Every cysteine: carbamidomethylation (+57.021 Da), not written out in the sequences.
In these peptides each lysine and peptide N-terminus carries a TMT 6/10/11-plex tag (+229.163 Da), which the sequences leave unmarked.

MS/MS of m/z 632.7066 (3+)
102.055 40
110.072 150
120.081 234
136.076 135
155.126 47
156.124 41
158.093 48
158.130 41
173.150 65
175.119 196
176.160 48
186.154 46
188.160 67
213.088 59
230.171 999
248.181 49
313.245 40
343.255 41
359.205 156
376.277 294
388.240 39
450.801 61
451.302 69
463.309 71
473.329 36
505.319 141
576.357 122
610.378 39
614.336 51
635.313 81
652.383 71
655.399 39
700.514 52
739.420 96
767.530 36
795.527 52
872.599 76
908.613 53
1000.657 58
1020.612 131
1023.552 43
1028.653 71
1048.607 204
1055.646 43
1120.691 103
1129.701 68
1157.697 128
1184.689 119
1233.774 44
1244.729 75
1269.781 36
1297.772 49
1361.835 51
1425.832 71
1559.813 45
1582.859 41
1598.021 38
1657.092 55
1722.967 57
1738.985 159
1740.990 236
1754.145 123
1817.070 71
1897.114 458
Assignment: LKAEQESFEK [very strong]
Mods: only the fixed ones | Chemical formula: C77[13C]12H145N16[15N]3O25 | Calculated mass: 1895.0973 Da | Error: +0.4 ppm | Matched intensity: 38% | Backbone bonds with an ion: 8 of 9 | Protein: Protein hinderin (KIAA1328, Q86T90) | Location: 123-132 | Stretches of unproven order: A3-E4
Ions assigned: immonium E (102.06) | immonium F (120.08) | intact tag (230.17) | b1 (343.26) | y1 (376.28) | b4^2 (450.80) | b4^2 iso1 (451.30) | y2 (505.32) | y3 (652.38) | b2 (700.51) | y4 (739.42) | a5 (1000.66) | b5 (1028.65) | a6 (1129.70) | b6 (1157.70) | b7 (1244.73)

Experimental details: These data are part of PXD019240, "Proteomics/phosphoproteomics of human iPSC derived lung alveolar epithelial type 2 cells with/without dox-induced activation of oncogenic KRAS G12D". Origin (species): Homo sapiens. Cleaved with trypsin. Mass spectrometer used: Q Exactive HF-X. Fragment peaks have been charge-reduced to 1+ wherever their charge could be determined.